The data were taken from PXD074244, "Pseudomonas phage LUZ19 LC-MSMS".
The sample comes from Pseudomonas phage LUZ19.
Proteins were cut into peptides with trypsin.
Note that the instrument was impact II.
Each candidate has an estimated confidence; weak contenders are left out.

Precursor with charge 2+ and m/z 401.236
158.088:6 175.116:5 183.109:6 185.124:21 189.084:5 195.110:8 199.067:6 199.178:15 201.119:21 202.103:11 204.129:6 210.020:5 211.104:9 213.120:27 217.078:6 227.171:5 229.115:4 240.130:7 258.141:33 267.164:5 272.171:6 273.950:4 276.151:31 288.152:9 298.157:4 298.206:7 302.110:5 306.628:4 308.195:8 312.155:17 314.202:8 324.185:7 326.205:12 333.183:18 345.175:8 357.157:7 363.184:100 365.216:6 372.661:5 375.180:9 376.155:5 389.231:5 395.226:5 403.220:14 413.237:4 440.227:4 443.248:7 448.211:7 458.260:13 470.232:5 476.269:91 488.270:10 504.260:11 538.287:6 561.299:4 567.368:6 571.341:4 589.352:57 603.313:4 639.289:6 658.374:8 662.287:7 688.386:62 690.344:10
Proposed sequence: no peptide assigned
Measured neutral mass: 800.457 Da